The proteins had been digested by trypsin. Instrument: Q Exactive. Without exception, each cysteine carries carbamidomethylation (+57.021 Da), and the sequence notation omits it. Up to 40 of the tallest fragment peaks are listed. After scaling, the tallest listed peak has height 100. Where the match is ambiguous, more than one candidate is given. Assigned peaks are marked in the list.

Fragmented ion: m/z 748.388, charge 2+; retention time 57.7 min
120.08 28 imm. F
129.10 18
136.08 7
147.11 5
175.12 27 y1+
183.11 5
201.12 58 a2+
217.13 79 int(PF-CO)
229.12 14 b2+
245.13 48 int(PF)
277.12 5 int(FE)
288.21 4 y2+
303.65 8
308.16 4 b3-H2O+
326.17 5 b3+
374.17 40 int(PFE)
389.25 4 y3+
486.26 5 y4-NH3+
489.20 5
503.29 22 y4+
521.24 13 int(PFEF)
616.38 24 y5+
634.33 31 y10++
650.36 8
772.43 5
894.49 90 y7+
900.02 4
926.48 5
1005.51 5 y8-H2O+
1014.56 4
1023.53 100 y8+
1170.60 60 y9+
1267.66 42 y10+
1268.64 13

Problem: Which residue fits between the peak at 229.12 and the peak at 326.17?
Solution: The residue mass of proline (P) is 97.05, which matches the gap of 97.05.

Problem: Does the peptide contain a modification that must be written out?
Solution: No modification to report.

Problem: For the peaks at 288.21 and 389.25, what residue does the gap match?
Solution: Between the peaks lies a gap of 101.04, matching threonine (T), for which the residue mass is 101.05.

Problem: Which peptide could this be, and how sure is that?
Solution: DLPFEFMLNTLR
Est. probability: 99%

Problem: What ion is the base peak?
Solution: What appears at m/z 1023.53 is y8+, namely the last 8 residues (EFMLNTLR), charge 1+.

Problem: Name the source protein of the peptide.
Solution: Heme chaperone HemW (C5615_21010, A0A2S8IN46, Burkholderia cepacia), residues 331 to 342; it is shared, with other genes numbering 19.

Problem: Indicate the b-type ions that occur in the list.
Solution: b2 and b3.

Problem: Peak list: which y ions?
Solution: y1, y2, y3, y4, y5, y7, y8, y9 and y10.